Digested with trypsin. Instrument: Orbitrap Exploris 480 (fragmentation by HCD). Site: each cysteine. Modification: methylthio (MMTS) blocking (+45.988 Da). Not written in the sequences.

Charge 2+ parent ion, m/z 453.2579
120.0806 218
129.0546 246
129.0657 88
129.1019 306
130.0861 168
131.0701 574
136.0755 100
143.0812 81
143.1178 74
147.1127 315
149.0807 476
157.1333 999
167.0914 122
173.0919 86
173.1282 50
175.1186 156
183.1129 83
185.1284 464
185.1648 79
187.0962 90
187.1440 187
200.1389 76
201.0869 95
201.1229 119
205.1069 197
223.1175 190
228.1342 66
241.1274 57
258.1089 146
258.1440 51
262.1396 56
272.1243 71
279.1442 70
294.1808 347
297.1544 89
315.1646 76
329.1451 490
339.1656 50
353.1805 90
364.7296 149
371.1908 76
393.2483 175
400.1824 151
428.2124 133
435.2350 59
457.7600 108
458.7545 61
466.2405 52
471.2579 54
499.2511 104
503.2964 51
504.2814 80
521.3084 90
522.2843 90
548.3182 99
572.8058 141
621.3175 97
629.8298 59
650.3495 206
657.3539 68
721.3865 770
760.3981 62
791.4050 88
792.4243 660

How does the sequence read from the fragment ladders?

The neutral mass of the precursor (m/z 453.2579, 2+) is 904.501 Da.

y ladder from the C-terminus, baseline water + proton = 19.018:
y1 147.1127: +128.0949 = K
y2 294.1808: +147.0681 = F
y3 393.2483: +99.0675 = V
y4 521.3084: +128.0601 = Q
y5 650.3495: +129.0411 = E
y6 721.3865: +71.0370 = A
y7 792.4243: +71.0378 = A
End of the y ladder to MH+: 113.08 = L/I

The matching peptide is LAAEQVFK; 904.502 Da is its calculated mass. The mass differences alone cannot distinguish L from I.

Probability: 0.99
Assignments: 157.1333 = a2, 721.3865 = y6, 792.4243 = y7, 329.1451 = AEQ internal, 185.1284 = b2, 294.1808 = y2, 147.1127 = y1, 129.1019 = y1-H2O, 120.0806 = immonium F, 650.3495 = y5, 393.2483 = y3, 130.0861 = y1-NH3, 400.1824 = AAEQ internal, 258.1089 = EQ internal, 428.2124 = AEQV internal, 201.0869 = AE internal, 521.3084 = y4, 173.0919 = AE-CO internal, 143.0812 = AA internal, 504.2814 = y4-NH3, 200.1389 = QV-CO internal, 272.1243 = AAE internal, 228.1342 = QV internal, 503.2964 = y4-H2O